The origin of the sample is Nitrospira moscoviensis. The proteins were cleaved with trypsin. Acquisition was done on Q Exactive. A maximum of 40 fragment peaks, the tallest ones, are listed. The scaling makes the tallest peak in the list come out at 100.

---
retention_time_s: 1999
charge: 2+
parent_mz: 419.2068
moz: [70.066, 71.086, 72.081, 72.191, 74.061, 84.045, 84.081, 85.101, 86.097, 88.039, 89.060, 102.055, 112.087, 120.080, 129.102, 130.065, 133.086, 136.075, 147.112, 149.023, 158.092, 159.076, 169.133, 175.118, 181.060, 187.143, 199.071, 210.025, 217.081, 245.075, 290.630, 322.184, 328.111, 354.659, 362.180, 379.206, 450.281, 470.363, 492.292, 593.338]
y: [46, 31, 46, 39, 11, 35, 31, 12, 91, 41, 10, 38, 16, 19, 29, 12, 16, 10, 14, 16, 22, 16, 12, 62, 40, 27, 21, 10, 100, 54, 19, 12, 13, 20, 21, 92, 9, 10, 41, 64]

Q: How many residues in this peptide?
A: The peptide has 7 residues.

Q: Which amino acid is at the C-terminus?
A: R (arginine).

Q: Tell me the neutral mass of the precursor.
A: Multiplying (m/z − 1.00728) by 2 gives a neutral mass of 836.399 Da.

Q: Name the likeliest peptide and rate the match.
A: DETIGFR, near certain

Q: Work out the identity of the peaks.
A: [(74.061, "immonium T"), (84.045, "immonium E-H2O"), (86.097, "immonium L/I"), (88.039, "a1"), (102.055, "immonium E"), (112.087, "immonium R-NH3"), (120.080, "immonium F"), (158.092, "y1-NH3"), (175.118, "y1"), (217.081, "a2"), (245.075, "b2"), (322.184, "y2"), (328.111, "b3-H2O"), (362.180, "y3-NH3"), (379.206, "y3"), (492.292, "y4"), (593.338, "y5")]

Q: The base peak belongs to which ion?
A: m/z 217.081 is assigned as a2, that is, the first 2 residues (DE), charge 1+, minus CO.

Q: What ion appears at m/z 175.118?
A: What appears at m/z 175.118 is y1, namely the last residue (R), charge 1+.

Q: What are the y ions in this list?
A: y1, y2, y3, y4 and y5.